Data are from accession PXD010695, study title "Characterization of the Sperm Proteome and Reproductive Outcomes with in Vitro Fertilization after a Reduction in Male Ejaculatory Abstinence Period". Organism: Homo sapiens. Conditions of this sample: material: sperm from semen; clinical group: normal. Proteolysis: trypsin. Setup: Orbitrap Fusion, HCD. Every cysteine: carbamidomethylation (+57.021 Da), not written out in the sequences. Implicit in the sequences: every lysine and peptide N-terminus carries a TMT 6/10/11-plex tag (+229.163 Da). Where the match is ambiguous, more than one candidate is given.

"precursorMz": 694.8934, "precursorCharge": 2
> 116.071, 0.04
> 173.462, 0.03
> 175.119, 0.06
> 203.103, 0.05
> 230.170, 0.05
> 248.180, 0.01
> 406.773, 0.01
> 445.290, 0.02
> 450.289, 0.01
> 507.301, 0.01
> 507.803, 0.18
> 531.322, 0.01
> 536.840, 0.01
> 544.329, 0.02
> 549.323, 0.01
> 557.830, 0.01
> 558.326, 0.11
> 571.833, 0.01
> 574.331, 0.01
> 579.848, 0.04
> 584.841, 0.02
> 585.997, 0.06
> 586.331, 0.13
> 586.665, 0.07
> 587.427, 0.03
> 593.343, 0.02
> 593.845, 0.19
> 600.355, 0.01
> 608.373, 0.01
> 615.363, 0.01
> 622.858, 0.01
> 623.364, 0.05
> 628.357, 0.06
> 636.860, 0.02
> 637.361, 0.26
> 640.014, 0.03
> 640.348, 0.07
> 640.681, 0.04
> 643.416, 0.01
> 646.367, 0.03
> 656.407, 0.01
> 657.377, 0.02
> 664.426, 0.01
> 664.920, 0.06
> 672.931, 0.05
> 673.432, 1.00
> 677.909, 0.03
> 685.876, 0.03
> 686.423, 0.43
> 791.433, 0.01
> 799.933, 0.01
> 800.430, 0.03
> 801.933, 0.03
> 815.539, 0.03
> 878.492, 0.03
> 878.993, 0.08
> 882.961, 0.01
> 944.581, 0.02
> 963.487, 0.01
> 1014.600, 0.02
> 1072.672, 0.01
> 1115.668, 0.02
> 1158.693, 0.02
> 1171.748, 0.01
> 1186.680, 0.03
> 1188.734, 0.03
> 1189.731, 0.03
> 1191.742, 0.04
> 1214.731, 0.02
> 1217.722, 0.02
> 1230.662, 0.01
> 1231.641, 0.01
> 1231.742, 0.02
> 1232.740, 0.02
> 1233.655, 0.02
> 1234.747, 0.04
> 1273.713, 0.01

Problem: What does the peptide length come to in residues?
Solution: Residues: 10.

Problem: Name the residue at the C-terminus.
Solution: Proline, P.

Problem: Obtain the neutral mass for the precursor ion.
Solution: 1387.772 Da, calculated as (m/z − 1.00728) × 2.

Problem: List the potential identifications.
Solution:
1. KGPASDTASP (high, 98%)

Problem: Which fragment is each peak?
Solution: 637.361 [b(9)(2+)], 593.845 [b(8)(2+)], 507.803 [b(6)(2+)], 558.326 [b(7)(2+)], 628.357 [b(9)-H2O(2+)], 203.103 [y(2)], 230.170 [intact tag], 116.071 [y(1)], 1186.680 [b(8)], 587.427 [b(1)], 584.841 [b(8)-H2O(2+)], 1014.600 [b(6)], 1158.693 [a(8)], 1273.713 [b(9)], 450.289 [b(5)(2+)], 549.323 [b(7)-H2O(2+)]